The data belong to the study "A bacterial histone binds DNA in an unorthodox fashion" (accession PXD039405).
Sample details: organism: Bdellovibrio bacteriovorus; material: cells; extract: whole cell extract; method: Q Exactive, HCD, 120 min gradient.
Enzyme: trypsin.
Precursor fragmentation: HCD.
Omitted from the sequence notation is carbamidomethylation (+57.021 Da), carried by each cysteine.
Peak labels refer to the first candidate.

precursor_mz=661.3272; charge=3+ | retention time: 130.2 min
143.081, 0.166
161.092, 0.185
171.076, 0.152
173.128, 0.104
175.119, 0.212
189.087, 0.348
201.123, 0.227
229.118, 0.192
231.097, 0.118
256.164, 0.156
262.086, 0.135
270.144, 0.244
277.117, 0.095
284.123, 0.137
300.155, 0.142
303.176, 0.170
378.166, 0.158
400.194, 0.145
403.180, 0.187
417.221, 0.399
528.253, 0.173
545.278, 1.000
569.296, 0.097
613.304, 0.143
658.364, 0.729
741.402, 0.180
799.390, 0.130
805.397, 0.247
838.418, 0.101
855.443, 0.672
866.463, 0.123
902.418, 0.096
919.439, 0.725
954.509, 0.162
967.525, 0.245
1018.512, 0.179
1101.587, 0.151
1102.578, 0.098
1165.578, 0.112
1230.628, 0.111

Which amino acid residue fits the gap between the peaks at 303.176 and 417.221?
That is a gap of 114.045, so it matches asparagine (N) (residue mass 114.043).

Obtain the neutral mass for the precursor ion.
Taking the proton mass 1.00728 off the m/z and then multiplying by 3 gives 1980.960 Da.

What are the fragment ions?
161.092 a2 | 171.076 b2-H2O | 173.128 internal-TV-CO | 175.119 y1 | 189.087 b2 | 201.123 internal-TV | 229.118 internal-DL | 231.097 internal-TE | 262.086 internal-NM(ox) | 270.144 b3-H2O | 277.117 internal-EF | 300.155 internal-DLA | 303.176 y2 | 378.166 internal-TEF | 400.194 y3-NH3 | 403.180 b4 | 417.221 y3 | 528.253 y4-NH3 | 545.278 y4 | 569.296 b6-H2O | 658.364 y5 | 741.402 y6-CH4SO | 799.390 b8-H2O | 805.397 y6 | 855.443 y7-CH4SO | 902.418 y7-NH3 | 919.439 y7 | 954.509 y8-CH4SO | 1018.512 y8 | 1165.578 y9 | 1230.628 y10-CH4SO

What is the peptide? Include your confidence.
* STVDLATEFVNM(ox)IQNQR (prob. 99%)

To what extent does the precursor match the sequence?
m/z (calc) = 661.3264; error = +1.1 ppm.

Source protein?
Flagellar hook protein FlgE (AZI87_04380, A0A161PT66, Bdellovibrio bacteriovorus), residues 387 to 403 (not unique: other genes encoding it, 3).